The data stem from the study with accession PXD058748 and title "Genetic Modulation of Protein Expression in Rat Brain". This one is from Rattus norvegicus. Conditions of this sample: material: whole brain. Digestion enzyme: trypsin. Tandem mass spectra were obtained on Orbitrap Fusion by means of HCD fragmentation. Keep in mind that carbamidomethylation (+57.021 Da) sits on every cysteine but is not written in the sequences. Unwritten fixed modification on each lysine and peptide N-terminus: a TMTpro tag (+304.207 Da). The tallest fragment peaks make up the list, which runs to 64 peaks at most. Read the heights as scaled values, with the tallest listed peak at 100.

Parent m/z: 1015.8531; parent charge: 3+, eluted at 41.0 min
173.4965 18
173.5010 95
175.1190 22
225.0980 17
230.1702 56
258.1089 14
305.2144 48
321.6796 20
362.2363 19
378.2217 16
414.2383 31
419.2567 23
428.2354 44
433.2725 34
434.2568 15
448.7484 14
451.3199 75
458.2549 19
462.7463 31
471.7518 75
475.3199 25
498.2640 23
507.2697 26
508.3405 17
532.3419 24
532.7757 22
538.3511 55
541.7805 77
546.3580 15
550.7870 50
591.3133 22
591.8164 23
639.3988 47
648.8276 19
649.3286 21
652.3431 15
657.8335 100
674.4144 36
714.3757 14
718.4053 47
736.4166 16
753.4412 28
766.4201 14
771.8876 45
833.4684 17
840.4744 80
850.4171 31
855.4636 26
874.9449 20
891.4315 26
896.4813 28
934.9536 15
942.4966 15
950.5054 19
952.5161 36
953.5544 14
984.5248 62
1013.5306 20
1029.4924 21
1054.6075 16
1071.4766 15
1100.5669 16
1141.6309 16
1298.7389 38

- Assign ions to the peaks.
  451.3199,y1 +K
538.3511,y2 +S
639.3988,y3 +T
753.4412,y4 +N
840.4744,y5 +S
953.5544,y6 +L
1054.6075,y7 +T
1141.6309,y8 +S
362.2363,b1 +G
475.3199,b2 +L
718.4053,b4 +QD
855.4636,b5 +H
428.2354,b5 2+
942.4966,b6 +S
471.7518,b6 2+
1013.5306,b7 +A
507.2697,b7 2+
1100.5669,b8 +S
550.7870,b8 2+
657.8335,b10 2+ +VD
714.3757,b11 2+ +L
771.8876,b12 2+ +D
736.4166,y4-NH3
462.7463,b6-H2O 2+
498.2640,b7-H2O 2+
541.7805,b8-H2O 2+
591.3133,b9-H2O 2+
648.8276,b10-H2O 2+
225.0980,internal HS
305.2144,intact tag
591.8164,b9-H2O 2+ isotope
649.3286,b10-H2O 2+ isotope

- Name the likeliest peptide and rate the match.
  GLQDHSASVDLDSSTSSTLSNTSK, probability 99%